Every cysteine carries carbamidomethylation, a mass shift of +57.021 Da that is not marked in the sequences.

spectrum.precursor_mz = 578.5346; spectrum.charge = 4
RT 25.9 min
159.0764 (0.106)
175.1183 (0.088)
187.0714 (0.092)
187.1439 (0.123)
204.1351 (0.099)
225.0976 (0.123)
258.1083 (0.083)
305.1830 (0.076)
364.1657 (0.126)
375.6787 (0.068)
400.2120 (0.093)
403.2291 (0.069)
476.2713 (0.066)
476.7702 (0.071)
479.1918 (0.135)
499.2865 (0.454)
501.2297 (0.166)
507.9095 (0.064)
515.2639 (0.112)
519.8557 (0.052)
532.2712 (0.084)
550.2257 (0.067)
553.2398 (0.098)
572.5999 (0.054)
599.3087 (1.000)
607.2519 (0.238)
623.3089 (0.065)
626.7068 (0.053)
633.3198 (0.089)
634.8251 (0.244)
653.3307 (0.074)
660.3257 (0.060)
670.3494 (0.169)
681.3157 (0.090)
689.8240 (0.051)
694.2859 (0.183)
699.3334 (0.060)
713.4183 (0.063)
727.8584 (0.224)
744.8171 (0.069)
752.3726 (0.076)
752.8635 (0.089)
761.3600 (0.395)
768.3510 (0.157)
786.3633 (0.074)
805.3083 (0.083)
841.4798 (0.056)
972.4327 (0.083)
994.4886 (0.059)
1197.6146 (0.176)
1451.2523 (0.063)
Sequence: KEGEGPTSADAAPASGPKPEETGK, 99%
Chemical formula: C96H155N27O39
Calculated mass: 2310.0975 Da
Error: +5.1 ppm
Backbone bonds with an ion: 12 of 23
Protein's organism: Zalophus californianus
Order not shown by the fragments: K1-E4, P6-T7, P13-A14, S15-K18, P19-E21, G23-K24
Fragment ions:
y2	204.1351
y3	305.1830
y6	660.3257
y10 2+	515.2639
y12	1197.6146
y12 2+	599.3087
y13 2+	634.8251
y14 2+	670.3494
y15 2+	727.8584
y20 3+	623.3089
b5	501.2297
b7	699.3334
b8	786.3633
b10	972.4327
b7-H2O	681.3157
b8-H2O	768.3510
internal SA	159.0764
internal EG	187.0714
internal ADA	258.1083

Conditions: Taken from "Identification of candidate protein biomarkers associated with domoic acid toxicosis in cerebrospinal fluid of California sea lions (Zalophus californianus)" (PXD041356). Organism(s): Zalophus californianus. Proteomics of cerebrospinal fluid from stranded California sea lions to find candidate biomarkers of domoic acid toxicosis. Animals were grouped as acute toxicosis (n=8), chronic toxicosis (n=19) or no toxicosis (n=13), with 40 post-mortem CSF samples analysed label-free. Sample conditions: material: cerebrospinal fluid; setting: stranded animals in rehabilitation, collected post-mortem. The protease here was trypsin. Instrument = Orbitrap Fusion Lumos.